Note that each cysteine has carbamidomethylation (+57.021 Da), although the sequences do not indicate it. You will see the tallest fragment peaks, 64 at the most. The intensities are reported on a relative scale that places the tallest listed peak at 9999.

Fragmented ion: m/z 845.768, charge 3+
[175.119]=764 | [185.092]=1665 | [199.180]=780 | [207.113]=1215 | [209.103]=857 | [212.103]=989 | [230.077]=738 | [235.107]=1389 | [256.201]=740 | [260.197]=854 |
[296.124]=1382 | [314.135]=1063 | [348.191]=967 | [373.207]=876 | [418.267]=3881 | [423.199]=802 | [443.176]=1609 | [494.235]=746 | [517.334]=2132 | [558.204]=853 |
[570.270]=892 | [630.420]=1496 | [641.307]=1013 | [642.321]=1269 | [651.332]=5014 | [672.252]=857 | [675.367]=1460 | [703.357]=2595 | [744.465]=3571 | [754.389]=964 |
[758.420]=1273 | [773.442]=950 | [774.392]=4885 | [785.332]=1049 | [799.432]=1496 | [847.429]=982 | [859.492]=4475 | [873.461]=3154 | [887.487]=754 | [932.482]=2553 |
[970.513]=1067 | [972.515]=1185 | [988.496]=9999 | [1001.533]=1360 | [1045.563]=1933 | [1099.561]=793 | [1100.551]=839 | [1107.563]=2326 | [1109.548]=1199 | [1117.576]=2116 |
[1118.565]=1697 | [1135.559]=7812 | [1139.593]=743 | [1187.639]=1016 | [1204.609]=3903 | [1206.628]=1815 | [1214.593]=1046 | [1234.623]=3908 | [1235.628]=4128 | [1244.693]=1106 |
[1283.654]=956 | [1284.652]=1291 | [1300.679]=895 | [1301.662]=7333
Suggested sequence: AYLFAHAVDFVPSEEN(+0.98)NLVGTLK
Confidence in the match: 90%
Close rivals: AYLFAHAVDFVPSEENN(+0.98)LVGTLK 5%
Same sequence; the site is what is uncertain.
Mods: deamidation on N16
Explained intensity: 77%
Backbone bonds with an ion: 16 of 22
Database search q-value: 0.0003
Taxon: Homo sapiens
Precursor neutral mass: 2534.282 Da
Residues the ladder does not order: A1-Y2, F4-H6, G20-T21, L22-K23
Fragment assignments under the best match:
  260.197 y_2
  418.267 y_4
  517.334 y_5
  630.420 y_6
  744.465 y_7
  859.492 y_8
  1117.576 y_10
  1204.609 y_11
  1301.662 y_12
  651.332 y_12(2+)
  235.107 b_2
  348.191 b_3
  703.357 b_6
  774.392 b_7
  873.461 b_8
  988.496 b_9
  1135.559 b_10
  1234.623 b_11
  970.513 y_9-18
  1099.561 y_10-18
  1100.551 y_10-17
  1283.654 y_12-18
  642.321 y_12-18(2+)
  207.113 a_2
  675.367 a_6
  1107.563 a_10
  1206.628 a_11
  185.092 PS internal
  209.103 AH internal
  230.077 N(+0.98)N internal
  296.124 PSE-18 internal
  314.135 PSE internal
  423.199 HAVD internal
  443.176 PSEE internal
  558.204 PSEEN(+0.98) internal
  672.252 PSEEN(+0.98)N internal
  1235.628 b_11+i
  1284.652 y_12-18+i

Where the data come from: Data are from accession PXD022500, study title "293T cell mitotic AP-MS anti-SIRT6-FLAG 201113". This sample is of Homo sapiens origin. Experimental condition: strain: HEK293T; material: cells; treatment: paclitaxel (mitotic arrest); time: mitosis; medium: DMEM with 10% fetal bovine serum; extract: anti-FLAG immunoprecipitation, in-gel digest. Proteolysis was carried out with trypsin. MS/MS on Q Exactive HF, fragmentation by HCD.